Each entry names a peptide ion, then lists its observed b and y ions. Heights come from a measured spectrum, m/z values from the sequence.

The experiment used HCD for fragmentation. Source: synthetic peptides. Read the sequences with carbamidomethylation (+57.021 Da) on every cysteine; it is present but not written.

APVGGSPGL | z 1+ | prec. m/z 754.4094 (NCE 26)
169.097	4	b2
268.166	4	b3
286.176	40	y3
325.187	4	b4
373.208	11	y4
382.208	7	b5
430.230	1	y5
469.241	100	b6
487.251	11	y6
566.293	4	b7
586.320	3	y7
623.315	5	b8
683.372	10	y8

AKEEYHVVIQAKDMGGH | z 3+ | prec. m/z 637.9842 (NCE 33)
156.077	100	y1
200.139	25	b2
213.098	10	y2
270.120	16	y3
322.645	4	y6^2
329.182	10	b3
358.163	3	y7^2
379.677	32	b6^2
401.160	22	y4
422.193	2	y8^2
429.211	25	b7^2
458.225	4	b4
478.735	28	y9^2
516.187	28	y5
528.269	5	y10^2
535.287	3	b9^2
577.803	8	y11^2
599.317	3	b10^2
621.288	6	b5
644.282	20	y6
646.332	19	y12^2
715.319	33	y7
727.864	10	y13^2
756.396	3	b13^2
758.347	33	b6
792.385	7	y14^2
843.378	18	y8
856.907	29	y15^2
857.415	39	b7
956.484	41	b8
1055.530	28	y10
1069.568	10	b9
1154.599	12	y11
1197.626	4	b10

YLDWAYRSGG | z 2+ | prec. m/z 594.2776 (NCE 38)
133.061	2	y2
277.155	18	b2
376.194	12	y4
392.182	14	b3
539.257	45	y5
610.294	64	y6
796.374	99	y7
911.401	100	y8
1024.485	18	y9